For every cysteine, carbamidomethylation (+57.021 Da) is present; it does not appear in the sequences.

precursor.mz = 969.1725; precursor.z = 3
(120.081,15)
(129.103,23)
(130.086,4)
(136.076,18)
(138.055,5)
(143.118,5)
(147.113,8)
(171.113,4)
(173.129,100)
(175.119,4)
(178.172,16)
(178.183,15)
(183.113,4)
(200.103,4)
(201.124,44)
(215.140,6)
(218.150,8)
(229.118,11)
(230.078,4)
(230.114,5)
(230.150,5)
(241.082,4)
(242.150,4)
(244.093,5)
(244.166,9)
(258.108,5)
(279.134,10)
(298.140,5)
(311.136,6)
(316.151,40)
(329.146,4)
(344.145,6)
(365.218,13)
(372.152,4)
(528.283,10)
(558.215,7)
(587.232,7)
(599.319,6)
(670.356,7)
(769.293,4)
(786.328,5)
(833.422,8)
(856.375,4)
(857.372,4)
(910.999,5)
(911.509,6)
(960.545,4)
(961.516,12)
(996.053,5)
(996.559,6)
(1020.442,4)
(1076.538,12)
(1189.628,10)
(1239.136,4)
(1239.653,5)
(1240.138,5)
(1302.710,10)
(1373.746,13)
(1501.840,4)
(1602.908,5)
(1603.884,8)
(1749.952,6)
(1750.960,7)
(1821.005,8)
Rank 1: TVDLDNEQAVAFTKALIDKYAAYFAK
Conf.: almost certain, 99%
PTMs: none
Formula: C134H205N31O41
Calculated monoisotopic mass: 2904.4909 Da
Matched intensity: 79%
Backbone bonds with an ion: 19 of 25
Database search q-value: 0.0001
Residues whose order the peaks leave open: T1-V2, D5-Q8, A9-V10, F12-T13
Ion assignments: [(120.081, "imm(F)"), (129.103, "y(1)-H2O"), (130.086, "y(1)-NH3"), (136.076, "imm(Y)"), (143.118, "int(AV-CO)"), (147.113, "y(1)"), (171.113, "int(AV)"), (173.129, "a(2)"), (183.113, "y(3)(2+)"), (200.103, "int(QA)"), (201.124, "b(2)"), (218.150, "y(2)"), (229.118, "int(DL)"), (230.078, "int(DN)"), (230.114, "int(EQ-CO)"), (230.150, "int(TK)"), (242.150, "int(AVA)"), (244.093, "int(NE)"), (258.108, "int(EQ)"), (298.140, "b(3)-H2O"), (311.136, "int(YF)"), (316.151, "b(3)"), (329.146, "int(EQA)"), (344.145, "int(DLD)"), (365.218, "y(3)"), (372.152, "int(NEQ)"), (528.283, "y(4)"), (599.319, "y(5)"), (670.356, "y(6)"), (833.422, "y(7)"), (910.999, "y(16)(2+)"), (911.509, "y(16)(2+) isotope"), (961.516, "y(8)"), (996.053, "y(18)(2+)"), (996.559, "y(18)(2+) isotope"), (1076.538, "y(9)"), (1189.628, "y(10)"), (1239.136, "y(22)(2+)"), (1302.710, "y(11)"), (1373.746, "y(12)"), (1501.840, "y(13)"), (1749.952, "y(15)"), (1750.960, "y(15) isotope"), (1821.005, "y(16)")]

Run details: Proteins were cut into peptides with trypsin. Peptides were fragmented with HCD and the spectra were recorded on Orbitrap Fusion Lumos.